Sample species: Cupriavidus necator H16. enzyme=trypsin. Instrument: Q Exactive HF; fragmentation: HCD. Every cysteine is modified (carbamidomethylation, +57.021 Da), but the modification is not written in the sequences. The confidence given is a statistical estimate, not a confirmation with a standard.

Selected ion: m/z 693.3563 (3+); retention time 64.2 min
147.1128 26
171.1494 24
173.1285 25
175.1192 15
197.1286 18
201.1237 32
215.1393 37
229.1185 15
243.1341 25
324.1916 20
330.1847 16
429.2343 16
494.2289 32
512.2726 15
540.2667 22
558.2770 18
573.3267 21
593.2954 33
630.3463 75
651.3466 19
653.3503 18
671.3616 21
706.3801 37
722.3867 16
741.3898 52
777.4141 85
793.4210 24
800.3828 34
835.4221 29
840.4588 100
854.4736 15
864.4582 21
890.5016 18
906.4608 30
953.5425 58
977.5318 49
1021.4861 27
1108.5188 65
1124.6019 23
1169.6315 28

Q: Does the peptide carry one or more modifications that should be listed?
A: No.

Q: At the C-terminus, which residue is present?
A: Lysine, K.

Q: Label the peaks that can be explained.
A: 147.1128 y1; 215.1393 a2; 243.1341 b2; 324.1916 b3-H2O; 429.2343 internal-LVTD; 494.2289 y4; 540.2667 b5-H2O; 558.2770 b5; 593.2954 y5; 653.3503 b6-H2O; 671.3616 b6; 706.3801 y6; 835.4221 y7; 906.4608 y8; 1021.4861 y9; 1108.5188 y10

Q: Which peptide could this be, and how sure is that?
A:
* ELVTDIVTVSDAELVDTMK 0.99
Probably mixed in: VARDEGLVLFSLFGPDTLK/3 at m/z 693.05, with 573.3267 y5; 630.3463 y6; 741.3898 b7; 777.4141 y7; 840.4588 b8; 890.5016 y8; 953.5425 b9; 977.5318 y9; 1124.6019 y10